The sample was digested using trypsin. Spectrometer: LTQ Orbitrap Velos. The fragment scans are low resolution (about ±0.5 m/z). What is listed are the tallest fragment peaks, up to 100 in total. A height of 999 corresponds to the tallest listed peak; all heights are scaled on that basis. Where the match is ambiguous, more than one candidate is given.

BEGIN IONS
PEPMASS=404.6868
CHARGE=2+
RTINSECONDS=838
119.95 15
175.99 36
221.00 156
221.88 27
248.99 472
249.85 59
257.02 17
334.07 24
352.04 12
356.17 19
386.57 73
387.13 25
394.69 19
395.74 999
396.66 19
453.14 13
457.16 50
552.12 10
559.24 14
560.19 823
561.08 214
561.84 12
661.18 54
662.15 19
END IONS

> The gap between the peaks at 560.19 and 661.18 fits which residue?
They sit 100.99 apart, and that matches threonine (T) (residue mass 101.05).

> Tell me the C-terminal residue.
Histidine (H)

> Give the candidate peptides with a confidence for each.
{"FTCTVTH": 0.99}

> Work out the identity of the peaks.
- y2, 257.02
- y4, 457.16
- y5, 560.19
- y6, 661.18
- b2, 248.99
- b3, 352.04
- b4, 453.14
- b5, 552.12
- b3-H2O, 334.07
- a2, 221.00
- p-H2O++, 395.74
- y5 13C, 561.08
- y6 13C, 662.15

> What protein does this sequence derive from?
Immunoglobulin heavy constant mu (IGHM, P01871), residues 301 to 307; the same sequence is also encoded elsewhere (other genes: 1).

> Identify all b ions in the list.
b2, b3, b4 and b5.

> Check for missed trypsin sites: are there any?
No site was missed.

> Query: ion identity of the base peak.
The peak at m/z 395.74 belongs to p-H2O++, i.e. the whole peptide after loss of water.